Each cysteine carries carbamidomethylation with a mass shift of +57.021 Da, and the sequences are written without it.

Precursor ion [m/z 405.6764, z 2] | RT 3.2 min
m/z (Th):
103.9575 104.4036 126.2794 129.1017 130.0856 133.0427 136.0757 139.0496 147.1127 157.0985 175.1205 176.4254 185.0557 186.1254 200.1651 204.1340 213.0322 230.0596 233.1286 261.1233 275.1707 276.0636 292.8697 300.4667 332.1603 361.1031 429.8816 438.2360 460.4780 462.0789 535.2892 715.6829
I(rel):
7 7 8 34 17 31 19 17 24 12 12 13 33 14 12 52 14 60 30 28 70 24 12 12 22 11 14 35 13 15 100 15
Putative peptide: CDPYAGK [0.99]
Calculated monoisotopic mass: 809.3378 Da
Mass error: +0.6 ppm
Matched intensity: 64%
What each peak is: y(1)-H2O+ at 129.1017, y(1)-NH3+ at 130.0856, a(1)+ at 133.0427, imm(Y) at 136.0757, y(1)+ at 147.1127, y(2)-H2O+ at 186.1254, y(2)+ at 204.1340, int(PY-CO) at 233.1286, int(PY) at 261.1233, y(3)+ at 275.1707, b(2)+ at 276.0636, int(PYA) at 332.1603, y(4)+ at 438.2360, y(5)+ at 535.2892

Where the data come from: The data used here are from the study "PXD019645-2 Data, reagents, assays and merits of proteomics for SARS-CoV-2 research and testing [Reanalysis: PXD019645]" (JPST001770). The proteins underwent trypsin digestion. Acquisition was done on Orbitrap Fusion Lumos.